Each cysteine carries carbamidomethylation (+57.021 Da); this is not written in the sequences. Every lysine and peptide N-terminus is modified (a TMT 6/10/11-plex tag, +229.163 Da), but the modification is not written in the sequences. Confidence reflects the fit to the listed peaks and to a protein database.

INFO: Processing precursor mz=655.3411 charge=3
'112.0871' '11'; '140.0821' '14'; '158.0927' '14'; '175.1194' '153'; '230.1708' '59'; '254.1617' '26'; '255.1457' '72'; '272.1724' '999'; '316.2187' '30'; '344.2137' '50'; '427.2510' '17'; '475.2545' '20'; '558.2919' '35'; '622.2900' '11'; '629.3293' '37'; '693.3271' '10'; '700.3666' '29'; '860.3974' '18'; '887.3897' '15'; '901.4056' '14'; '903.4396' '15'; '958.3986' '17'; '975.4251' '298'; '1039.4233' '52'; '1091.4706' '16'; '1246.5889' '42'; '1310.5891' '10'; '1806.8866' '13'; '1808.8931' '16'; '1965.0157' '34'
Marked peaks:
175.1194 y1
158.0927 y1-NH3
112.0871 R-NH3 immonium
230.1708 whole tag
Putative peptide: LKEEQATCPNCR (low, 60%) or none of these (low, 40%)

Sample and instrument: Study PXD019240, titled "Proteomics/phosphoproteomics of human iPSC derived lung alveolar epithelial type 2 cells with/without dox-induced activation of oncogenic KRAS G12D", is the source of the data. The material is from Homo sapiens. Conditions of this sample: strain: iPSC line with NKX2-1 GFP and SFTPC tdTomato reporters; material: iPSC-derived alveolar epithelial type 2 cells; genotype: doxycycline-inducible KRAS G12D in AAVS1; extract: whole proteome; tmt mix: doxycycline vs vehicle. Digestion enzyme: trypsin. Instrument of acquisition: Q Exactive HF-X. Processing: isotope clusters collapsed and converted to charge 1; other peaks left as measured.